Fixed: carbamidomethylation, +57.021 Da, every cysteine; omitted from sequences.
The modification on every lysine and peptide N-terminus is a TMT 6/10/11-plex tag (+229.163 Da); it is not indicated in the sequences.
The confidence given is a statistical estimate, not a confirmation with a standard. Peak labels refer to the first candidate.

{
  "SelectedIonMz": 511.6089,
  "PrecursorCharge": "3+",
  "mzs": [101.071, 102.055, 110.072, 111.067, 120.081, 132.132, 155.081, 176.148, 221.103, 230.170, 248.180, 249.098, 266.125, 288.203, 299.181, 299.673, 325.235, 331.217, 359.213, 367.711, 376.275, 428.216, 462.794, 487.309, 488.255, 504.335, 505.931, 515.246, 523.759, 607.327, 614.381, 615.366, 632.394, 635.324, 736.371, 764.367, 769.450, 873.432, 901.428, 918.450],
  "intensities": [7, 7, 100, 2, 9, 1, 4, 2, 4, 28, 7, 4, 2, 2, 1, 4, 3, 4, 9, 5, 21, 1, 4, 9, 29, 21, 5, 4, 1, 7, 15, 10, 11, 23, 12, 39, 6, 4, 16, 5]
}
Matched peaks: y1+ +K (376.275) | y2+ +Q (504.335) | y3+ +Q (632.394) | y4+ +H (769.450) | b1+ +E (359.213) | b2+ +E (488.255) | b3+ +F (635.324) | b4+ +E (764.367) | b5+ +H (901.428) | b6++ +Q (515.246) | y2-NH3+ (487.309) | y3-H2O+ (614.381) | y3-NH3+ (615.366) | a1+ (331.217) | a3+ (607.327) | a4+ (736.371) | a5+ (873.432) | parent-NH3+++ (505.931) | int HQ (266.125) | imm Q (101.071) | imm E (102.055) | imm H (110.072) | imm F (120.081) | cleaved tag (230.170)
Top hit: EEFEHQQK
P(correct): 99%
Modifications: only the fixed ones | Formula: C62[13C]8H107N15[15N]2O21 | Calculated mass: 1531.8037 Da | Mass error: +0.8 ppm | Bond coverage: 7 of 7 | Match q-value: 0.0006 | Protein match: Heat shock cognate 71 kDa protein (HSPA8, P11142) | Residues: 590-597 | Neutral mass: 1531.805 Da | Stretches of unproven order: none

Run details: The sample originates from Homo sapiens. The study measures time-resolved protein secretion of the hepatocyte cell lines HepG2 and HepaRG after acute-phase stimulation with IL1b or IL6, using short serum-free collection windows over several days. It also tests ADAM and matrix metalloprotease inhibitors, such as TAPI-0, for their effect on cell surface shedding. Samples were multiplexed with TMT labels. Sample details: material: secretome (cell culture supernatant). For digestion, trypsin was used. Note that the instrument was Q Exactive.